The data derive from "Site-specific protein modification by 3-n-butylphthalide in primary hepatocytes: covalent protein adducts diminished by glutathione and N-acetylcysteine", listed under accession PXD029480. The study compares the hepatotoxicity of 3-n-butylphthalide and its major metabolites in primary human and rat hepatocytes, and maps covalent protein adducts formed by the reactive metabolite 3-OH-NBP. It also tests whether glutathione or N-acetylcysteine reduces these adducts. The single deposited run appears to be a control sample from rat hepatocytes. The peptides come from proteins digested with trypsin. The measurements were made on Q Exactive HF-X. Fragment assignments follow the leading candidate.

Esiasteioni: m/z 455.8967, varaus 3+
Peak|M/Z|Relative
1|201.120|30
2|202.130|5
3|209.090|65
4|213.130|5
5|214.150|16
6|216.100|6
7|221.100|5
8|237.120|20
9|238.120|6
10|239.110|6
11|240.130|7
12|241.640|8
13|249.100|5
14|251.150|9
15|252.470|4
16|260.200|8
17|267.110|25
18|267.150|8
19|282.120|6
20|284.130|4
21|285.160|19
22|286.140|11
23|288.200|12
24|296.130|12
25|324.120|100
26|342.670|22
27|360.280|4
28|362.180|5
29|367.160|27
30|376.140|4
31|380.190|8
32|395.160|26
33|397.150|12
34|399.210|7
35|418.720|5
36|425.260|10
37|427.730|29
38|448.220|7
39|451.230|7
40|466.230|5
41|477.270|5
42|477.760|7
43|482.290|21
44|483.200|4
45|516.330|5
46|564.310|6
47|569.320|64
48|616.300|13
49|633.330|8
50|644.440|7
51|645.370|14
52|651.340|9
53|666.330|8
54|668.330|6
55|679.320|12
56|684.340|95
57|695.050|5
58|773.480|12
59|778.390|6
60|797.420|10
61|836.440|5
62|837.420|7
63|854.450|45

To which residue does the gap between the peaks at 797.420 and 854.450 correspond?
Gap 57.030: glycine (G), residue mass 57.021.

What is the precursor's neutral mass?
The value is 1364.668 Da, the product of (m/z − 1.00728) and 3.

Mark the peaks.
288.200 [y2 +IR]; 425.260 [y3 +H]; 482.290 [y4 +G]; 569.320 [y5 +S]; 285.160 [y5++]; 684.340 [y6 +D]; 342.670 [y6++]; 797.420 [y7 +L]; 399.210 [y7++]; 854.450 [y8 +G]; 427.730 [y8++]; 477.270 [y9++ +V]; 666.330 [y6-H2O]; 836.440 [y8-H2O]; 837.420 [y8-NH3]; 418.720 [y8-H2O++]; 209.090 [b2-H2O]; 324.120 [b3-H2O]; 395.160 [b4-H2O]; 251.150 [HI internal]; 282.120 [SGH internal]; 286.140 [DAV internal]

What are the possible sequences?
EPDAVGLDSGHIR
Probability correct: 99%